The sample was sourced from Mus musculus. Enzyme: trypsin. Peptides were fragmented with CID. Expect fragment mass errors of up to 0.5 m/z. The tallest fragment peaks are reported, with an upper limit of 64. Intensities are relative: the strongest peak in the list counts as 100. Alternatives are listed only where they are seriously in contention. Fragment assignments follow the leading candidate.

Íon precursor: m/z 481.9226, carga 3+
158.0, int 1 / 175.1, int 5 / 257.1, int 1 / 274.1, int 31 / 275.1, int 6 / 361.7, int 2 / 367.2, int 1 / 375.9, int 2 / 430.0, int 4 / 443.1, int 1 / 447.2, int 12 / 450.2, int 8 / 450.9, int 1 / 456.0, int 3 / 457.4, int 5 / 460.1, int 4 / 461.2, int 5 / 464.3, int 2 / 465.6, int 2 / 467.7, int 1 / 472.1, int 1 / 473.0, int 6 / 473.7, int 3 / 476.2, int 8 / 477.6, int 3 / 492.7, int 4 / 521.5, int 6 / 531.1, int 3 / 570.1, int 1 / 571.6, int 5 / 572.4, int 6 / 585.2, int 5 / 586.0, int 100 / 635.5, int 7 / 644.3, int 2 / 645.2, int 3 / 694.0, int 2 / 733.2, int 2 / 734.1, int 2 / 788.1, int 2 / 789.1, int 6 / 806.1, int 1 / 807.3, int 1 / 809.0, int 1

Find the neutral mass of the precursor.
A neutral mass of 1442.746 Da follows from (m/z − 1.00728) × 3.

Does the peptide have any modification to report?
Yes, the peptide is modified: a TMT 6/10/11-plex tag on the N-terminus.

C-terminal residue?
Arginine [R].

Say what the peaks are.
y1 = 175.1, y2 = 274.1, b5(2+) = 375.9, b6(2+) = 457.4, y4 = 460.1, y5 = 531.1, b9(2+) = 586.0, b10(2+) = 635.5

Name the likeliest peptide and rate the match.
(+229.16)-RGGSYYAGEVR (99%)